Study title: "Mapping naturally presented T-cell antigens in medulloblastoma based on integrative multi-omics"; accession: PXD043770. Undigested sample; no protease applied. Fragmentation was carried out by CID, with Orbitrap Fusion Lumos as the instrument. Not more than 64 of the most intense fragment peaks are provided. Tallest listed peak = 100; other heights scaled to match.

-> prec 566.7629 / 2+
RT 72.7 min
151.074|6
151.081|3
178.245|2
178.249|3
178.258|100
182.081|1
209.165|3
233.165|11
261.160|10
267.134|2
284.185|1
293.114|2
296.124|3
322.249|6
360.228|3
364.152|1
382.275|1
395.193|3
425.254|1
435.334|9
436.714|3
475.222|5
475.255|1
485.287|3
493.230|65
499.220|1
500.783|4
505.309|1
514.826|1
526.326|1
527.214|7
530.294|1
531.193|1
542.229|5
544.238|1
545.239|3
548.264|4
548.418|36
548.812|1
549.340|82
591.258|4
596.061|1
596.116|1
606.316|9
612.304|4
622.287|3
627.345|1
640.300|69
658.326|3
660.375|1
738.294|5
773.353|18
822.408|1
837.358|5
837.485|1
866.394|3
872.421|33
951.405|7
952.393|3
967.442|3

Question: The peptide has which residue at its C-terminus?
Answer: F (phenylalanine).

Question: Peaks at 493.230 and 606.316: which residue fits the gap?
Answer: The observed gap, 113.086, agrees with the residue mass of leucine or isoleucine (L/I), 113.084.

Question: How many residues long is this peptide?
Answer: Length: 9 residues.

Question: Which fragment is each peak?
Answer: [(267.13, "y2+"), (493.23, "y4+"), (606.32, "y5+"), (293.11, "b2+"), (364.15, "b3+"), (527.21, "b4+"), (640.30, "b5+"), (866.39, "b7+"), (967.44, "b8+"), (475.22, "y4-H2O+"), (822.41, "y7-H2O+"), (622.29, "b5-H2O+"), (499.22, "a4+"), (612.30, "a5+")]

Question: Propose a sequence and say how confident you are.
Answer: YEAYLPETF 99%
Another precursor seems to contribute: FLVDIM[Oxidation]EHL (2+), giving b2+ 261.16, b3+ 360.23, b4+ 475.26, y4+ 545.24, y5+ 658.33, y6+ 773.35, y7+ 872.42